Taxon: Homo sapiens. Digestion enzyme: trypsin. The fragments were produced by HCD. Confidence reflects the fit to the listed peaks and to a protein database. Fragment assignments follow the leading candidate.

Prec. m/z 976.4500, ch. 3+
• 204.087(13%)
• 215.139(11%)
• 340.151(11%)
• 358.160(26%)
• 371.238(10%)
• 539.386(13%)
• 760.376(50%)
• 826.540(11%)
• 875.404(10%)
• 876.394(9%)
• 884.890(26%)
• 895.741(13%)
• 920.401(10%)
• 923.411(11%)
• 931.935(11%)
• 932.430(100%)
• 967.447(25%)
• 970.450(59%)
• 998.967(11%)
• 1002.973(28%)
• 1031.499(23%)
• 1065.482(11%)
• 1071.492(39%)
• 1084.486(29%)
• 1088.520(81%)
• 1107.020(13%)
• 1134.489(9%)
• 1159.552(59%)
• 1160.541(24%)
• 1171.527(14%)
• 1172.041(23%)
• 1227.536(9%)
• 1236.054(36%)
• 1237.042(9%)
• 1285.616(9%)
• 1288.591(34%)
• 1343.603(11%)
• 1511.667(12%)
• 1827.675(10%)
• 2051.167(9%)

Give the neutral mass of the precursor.
Multiplying (m/z − 1.00728) by 3 gives a neutral mass of 2926.328 Da.

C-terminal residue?
R (arginine).

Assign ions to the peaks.
215.14 → a2
340.15 → b3-H2O
358.16 → b3
371.24 → y3
760.38 → y7
875.40 → y8
876.39 → b16-NH3++
884.89 → b16++
895.74 → y26+++
920.40 → b17++
923.41 → b8
931.94 → y18++
932.43 → y9
967.45 → y19++
970.45 → p-H2O+++
1002.97 → y20++
1031.50 → y10
1065.48 → b10
1071.49 → y21++
1084.49 → b21++
1088.52 → y11
1107.02 → y22++
1134.49 → b11-H2O
1159.55 → y12
1171.53 → y23++
1227.54 → y24-NH3++
1236.05 → y24++
1285.62 → y25++
1288.59 → y13
1511.67 → b14

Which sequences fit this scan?
ELDVEEAHAASTEEKEAGVGN(deam)GTC(cam)APVR
Match probability: 99%